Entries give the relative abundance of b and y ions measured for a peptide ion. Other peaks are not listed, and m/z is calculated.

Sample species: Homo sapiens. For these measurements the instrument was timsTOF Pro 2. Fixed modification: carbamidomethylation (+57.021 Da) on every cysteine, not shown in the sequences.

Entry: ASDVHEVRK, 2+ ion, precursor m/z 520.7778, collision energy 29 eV
274.103 57 b3
510.231 78 b5
531.325 100 y4
639.273 46 b6
668.384 43 y5
738.342 90 b7
882.479 29 y7

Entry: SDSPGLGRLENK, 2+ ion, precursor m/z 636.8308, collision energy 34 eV
261.156 61 y2
290.098 13 b3
387.151 34 b4
659.383 15 y5
716.405 27 y6
770.379 27 b8
829.489 100 y7
886.510 57 y8
983.563 30 y9
1012.506 32 b10
1070.595 27 y10
1126.549 29 b11

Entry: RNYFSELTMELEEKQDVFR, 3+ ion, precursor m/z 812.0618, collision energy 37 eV
421.256 33 y3
506.248 100 b8^2+
525.764 52 y8^2+
536.283 55 y4
582.306 37 y9^2+
636.290 36 b10^2+
664.341 86 y5
712.348 22 y11^2+
792.436 56 y6
797.358 89 b6
910.442 58 b7
1050.521 89 y8
1139.538 75 y18^2+
1142.530 42 b9
1163.605 14 y9
1271.573 32 b10
1513.699 18 b12

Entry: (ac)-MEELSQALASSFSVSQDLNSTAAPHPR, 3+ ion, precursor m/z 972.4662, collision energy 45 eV
409.231 53 y3
432.144 34 b3
506.283 65 y4
545.228 61 b4
577.320 18 y5
697.345 79 y13^2+
831.355 79 b7
836.437 45 y8
950.961 58 y18^2+
986.480 58 y19^2+
1043.022 19 y20^2+
1078.540 66 y21^2+
1102.509 39 b10
1142.569 23 y22^2+
1178.591 52 y11
1186.085 100 y23^2+
1306.650 44 y12
1393.682 16 y13